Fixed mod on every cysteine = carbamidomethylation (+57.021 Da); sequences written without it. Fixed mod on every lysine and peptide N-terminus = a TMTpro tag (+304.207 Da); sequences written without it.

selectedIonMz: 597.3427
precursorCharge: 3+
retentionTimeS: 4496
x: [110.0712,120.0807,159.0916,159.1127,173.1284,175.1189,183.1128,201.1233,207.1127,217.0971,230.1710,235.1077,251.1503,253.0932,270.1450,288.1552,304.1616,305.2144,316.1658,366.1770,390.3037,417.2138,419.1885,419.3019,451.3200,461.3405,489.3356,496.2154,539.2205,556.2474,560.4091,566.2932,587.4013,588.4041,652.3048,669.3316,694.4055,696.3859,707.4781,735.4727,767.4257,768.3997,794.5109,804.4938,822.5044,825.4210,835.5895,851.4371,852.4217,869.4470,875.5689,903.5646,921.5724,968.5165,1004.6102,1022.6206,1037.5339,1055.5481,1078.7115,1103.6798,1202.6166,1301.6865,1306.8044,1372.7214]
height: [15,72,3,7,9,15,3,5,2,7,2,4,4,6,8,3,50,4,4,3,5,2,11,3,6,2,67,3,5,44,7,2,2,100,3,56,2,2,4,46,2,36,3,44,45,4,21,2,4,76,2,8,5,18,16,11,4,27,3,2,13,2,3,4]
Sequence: IAVFSVTVLHDER - 99%
PTMs: only the fixed ones
Formula: C75[13C]7H133N19[15N]2O23
Calculated monoisotopic mass: 1789.0059 Da
Precursor mass error: +0.2 ppm
Share of listed intensity explained: 92%
Cleavages seen: 12 of 12
Species: Rattus norvegicus
Order not shown by the fragments: none
Peak annotations: 588.4041 (b3) | 869.4470 (y7) | 120.0807 (immonium F) | 489.3356 (b2) | 669.3316 (y5) | 304.1616 (y2) | 735.4727 (b4) | 822.5044 (b5) | 556.2474 (y4) | 804.4938 (b5-H2O) | 768.3997 (y6) | 1055.5481 (y9) | 968.5165 (y8) | 1004.6102 (b7-H2O) | 175.1189 (y1) | 110.0712 (immonium H) | 1202.6166 (y10) | 1022.6206 (b7) | 419.1885 (y3) | 173.1284 (internal VT-CO) | 903.5646 (b6-H2O) | 270.1450 (internal SVT-H2O) | 217.0971 (internal FS-H2O) | 560.4091 (a3) | 253.0932 (internal HD) | 201.1233 (internal VT) | 390.3037 (a1) | 921.5724 (b6) | 539.2205 (y4-NH3) | 305.2144 (tag ion) | 251.1503 (internal LH) | 1372.7214 (y12) | 852.4217 (y7-NH3) | 707.4781 (a4) | 1037.5339 (y9-H2O) | 235.1077 (internal FS) | 652.3048 (y5-NH3) | 794.5109 (a5) | 366.1770 (internal LHD) | 288.1552 (internal SVT) | 183.1128 (internal VT-H2O) | 1301.6865 (y11) | 1103.6798 (b8-H2O) | 851.4371 (y7-H2O) | 207.1127 (internal FS-CO) | 461.3405 (a2)

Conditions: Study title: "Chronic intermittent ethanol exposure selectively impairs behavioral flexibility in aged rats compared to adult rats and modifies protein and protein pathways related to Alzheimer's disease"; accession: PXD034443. The sample comes from Rattus norvegicus. Sample details: material: hippocampus; time: aged (70 weeks old at start); tmt mix: ethanol gavage and water gavage rats; fraction: 13. Digest: trypsin. The instrument was Q Exactive HF.